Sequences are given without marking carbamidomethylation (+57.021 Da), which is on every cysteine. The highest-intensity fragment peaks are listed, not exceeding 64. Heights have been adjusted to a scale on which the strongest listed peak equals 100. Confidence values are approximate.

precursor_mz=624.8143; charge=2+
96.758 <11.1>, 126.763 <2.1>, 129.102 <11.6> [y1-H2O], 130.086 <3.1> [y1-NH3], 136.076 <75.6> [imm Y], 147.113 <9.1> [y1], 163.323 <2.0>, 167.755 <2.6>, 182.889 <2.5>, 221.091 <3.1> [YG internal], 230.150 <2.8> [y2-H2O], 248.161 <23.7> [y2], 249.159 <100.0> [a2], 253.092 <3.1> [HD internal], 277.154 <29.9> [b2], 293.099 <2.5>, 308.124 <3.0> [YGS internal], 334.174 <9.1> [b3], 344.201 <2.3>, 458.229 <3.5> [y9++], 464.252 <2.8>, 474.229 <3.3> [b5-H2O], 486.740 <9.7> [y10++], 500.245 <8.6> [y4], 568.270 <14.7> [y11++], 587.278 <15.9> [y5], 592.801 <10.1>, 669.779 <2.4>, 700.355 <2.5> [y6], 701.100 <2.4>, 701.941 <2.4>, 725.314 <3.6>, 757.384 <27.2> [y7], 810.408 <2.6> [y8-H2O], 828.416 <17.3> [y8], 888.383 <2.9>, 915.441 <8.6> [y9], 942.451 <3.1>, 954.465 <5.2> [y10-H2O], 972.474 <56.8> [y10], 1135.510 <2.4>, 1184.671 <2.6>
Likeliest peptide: IYGSAGISHDTK - 0.99
Modified residues: none; Calculated monoisotopic mass: 1247.6146 Da; Precursor error: -0.5 ppm; Explained intensity: 88%; Bonds covered: 10 of 11; Protein: PLAT domain-containing protein (TRIADDRAFT_64060, B3S1S4); Protein positions: 386-397

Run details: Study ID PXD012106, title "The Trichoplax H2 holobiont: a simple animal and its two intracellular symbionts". The material is from Trichoplax sp. H2. Sample conditions: material: whole animals. Protease used: trypsin. Data were collected with HCD fragmentation on Q Exactive.